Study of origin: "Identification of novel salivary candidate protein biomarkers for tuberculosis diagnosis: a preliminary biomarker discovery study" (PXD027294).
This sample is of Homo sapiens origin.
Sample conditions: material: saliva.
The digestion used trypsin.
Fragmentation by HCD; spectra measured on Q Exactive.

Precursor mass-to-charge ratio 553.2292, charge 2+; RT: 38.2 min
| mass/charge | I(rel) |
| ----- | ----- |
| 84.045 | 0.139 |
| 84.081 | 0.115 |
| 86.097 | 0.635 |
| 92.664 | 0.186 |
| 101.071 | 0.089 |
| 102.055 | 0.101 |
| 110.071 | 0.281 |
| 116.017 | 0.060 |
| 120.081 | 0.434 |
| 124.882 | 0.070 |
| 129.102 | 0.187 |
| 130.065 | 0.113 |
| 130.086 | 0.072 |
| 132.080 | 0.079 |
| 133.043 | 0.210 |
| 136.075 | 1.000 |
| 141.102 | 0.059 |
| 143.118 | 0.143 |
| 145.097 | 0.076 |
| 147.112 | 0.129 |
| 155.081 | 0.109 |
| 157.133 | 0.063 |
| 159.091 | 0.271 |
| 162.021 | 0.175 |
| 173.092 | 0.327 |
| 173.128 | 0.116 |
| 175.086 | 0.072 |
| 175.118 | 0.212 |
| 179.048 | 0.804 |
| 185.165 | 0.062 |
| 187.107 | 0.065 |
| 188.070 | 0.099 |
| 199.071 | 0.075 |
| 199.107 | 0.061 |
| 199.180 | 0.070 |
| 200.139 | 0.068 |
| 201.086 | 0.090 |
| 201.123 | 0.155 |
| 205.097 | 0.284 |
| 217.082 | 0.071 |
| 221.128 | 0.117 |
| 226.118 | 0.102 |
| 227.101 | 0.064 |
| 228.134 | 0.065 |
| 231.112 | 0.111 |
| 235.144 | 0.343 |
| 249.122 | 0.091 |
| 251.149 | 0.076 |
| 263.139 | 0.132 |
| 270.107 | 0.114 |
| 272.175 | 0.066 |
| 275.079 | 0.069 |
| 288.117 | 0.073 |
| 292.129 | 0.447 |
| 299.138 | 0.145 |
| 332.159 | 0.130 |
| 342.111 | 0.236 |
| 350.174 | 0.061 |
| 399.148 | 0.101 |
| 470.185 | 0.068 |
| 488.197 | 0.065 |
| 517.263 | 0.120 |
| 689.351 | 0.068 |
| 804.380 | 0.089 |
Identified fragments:
179.048,y1
342.111,y2
201.086,b2
488.197,b5
399.148,b4-H2O
470.185,b5-H2O
173.092,a2
288.117,a3
84.045,imm(E-H2O)
86.097,imm(L/I)
102.055,imm(E)
133.043,imm(C(cam))
136.075,imm(Y)
Sequence: AEDTALYYC(cam), uncertain; AEDTAIYYC(cam), uncertain
Leucine and isoleucine cannot be told apart here.
Precursor neutral mass: 1104.444 Da